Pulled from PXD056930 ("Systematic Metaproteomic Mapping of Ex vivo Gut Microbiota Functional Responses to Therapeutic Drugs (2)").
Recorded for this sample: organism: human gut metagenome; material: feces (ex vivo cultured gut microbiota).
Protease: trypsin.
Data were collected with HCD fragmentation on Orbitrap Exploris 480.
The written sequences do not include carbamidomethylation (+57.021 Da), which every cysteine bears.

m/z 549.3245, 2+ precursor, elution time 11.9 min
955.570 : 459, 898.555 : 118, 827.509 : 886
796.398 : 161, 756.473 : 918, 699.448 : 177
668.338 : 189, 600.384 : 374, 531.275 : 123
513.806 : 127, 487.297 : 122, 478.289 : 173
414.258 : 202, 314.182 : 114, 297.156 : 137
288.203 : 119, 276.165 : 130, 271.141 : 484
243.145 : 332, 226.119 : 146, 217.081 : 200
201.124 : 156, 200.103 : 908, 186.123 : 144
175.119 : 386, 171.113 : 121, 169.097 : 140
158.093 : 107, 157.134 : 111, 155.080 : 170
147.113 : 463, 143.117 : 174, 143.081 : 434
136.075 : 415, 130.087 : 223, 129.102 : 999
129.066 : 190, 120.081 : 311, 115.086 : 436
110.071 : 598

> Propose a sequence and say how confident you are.
- AAGAAGVIRPSK (near certain)

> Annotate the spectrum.
115.09 -> a2+, 129.07 -> AG internal, 129.10 -> y1-H2O+, 130.09 -> y1-NH3+, 143.08 -> b2+, 147.11 -> y1+, 200.10 -> b3+, 243.15 -> a4+, 271.14 -> b4+, 414.26 -> y8++, 478.29 -> y10++, 487.30 -> y4+, 513.81 -> y11++, 600.38 -> y5+, 699.45 -> y6+, 756.47 -> y7+, 827.51 -> y8+, 898.56 -> y9+, 955.57 -> y10+

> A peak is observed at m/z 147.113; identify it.
m/z: 147.113 | Ion: y1+ | Description: the last residue (K), charge 1+

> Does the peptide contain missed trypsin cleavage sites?
None present.

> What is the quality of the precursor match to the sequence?
The m/z should be 549.3249 in theory, so the error is -0.8 ppm.